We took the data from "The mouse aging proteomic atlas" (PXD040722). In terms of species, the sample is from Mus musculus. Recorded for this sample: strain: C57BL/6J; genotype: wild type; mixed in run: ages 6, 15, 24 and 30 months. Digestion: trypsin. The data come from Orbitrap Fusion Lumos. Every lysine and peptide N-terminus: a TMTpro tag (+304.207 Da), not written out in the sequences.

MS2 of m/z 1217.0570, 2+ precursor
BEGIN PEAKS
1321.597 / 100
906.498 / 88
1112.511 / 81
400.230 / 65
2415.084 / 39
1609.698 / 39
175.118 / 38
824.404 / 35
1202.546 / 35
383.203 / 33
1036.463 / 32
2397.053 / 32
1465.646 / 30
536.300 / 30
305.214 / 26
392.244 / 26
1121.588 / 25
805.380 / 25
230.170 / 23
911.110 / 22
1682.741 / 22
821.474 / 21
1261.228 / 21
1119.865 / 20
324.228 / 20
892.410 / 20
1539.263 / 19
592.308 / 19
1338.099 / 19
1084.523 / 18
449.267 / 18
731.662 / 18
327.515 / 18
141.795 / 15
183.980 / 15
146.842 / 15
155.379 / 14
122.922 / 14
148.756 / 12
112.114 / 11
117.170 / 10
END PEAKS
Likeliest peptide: SGSGSGSGSGSPSTGSSGSSSSPGAR
How sure: probable, 90%
Next best: none in contention
Calculated mass: 2432.0972 Da
Intensity explained: 52%
Bond coverage: 11 of 25
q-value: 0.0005
Protein match: Aspartyl/asparaginyl beta-hydroxylase (Asph, Q8BSY0)
Location: 17-42
Organism: Mus musculus
Specificity: one end was not made by the enzyme
Order not shown by the fragments: G4-S7, G8-S9, G10-S11, P12-T14, G15-S16, G18-S22, P23-A25
Fragment assignments:
  175.12 y1
  400.23 y4
  805.38 y9
  892.41 y10
  1036.46 y12
  1321.60 y15
  1465.65 y17
  1609.70 y19
  392.24 b1
  449.27 b2
  536.30 b3
  824.40 b7
  1112.51 b11
  383.20 y4-17
  1084.52 a11
  305.21 tag ion